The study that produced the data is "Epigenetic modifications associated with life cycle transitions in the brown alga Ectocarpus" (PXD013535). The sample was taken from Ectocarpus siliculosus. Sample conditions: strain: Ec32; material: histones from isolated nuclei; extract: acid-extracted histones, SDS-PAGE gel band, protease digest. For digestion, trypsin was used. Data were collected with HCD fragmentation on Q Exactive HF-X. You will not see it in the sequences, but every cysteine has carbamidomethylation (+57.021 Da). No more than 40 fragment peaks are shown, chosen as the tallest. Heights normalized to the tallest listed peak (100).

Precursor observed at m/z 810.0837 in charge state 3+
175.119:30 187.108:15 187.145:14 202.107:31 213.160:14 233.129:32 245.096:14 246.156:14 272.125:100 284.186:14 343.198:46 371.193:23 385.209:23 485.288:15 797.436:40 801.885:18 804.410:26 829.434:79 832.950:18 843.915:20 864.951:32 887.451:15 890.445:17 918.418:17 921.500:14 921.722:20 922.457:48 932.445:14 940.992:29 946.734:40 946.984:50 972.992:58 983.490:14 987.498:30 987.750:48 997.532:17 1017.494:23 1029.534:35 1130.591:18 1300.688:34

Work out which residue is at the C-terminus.
R, arginine.

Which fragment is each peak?
- y1 +R, 175.12
- y2 +A, 246.16
- y8, 1017.49
- y9 +L, 1130.59
- y11 +GL, 1300.69
- y14^2 +PM(ox)I, 829.43
- y15^2 +A, 864.95
- y16^2 +D, 922.46
- y17^2 +T, 972.99
- y18^2 +L, 1029.53
- b3 +VGD, 272.13
- b4 +V, 371.19
- y14-CH4SO^2, 797.44
- y15-CH4SO^2, 832.95
- y17-CH4SO^2, 940.99
- y18-CH4SO^2, 997.53
- a4, 343.20
- prec-NH3^3, 804.41
- internal VL, 213.16
- internal PM(ox), 245.10
- internal GDVL, 385.21

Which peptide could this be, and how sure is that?
VGDVLTDAPM(ox)IGLLQEKQEEAR
ID confidence: 0.99

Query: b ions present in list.
b3 and b4.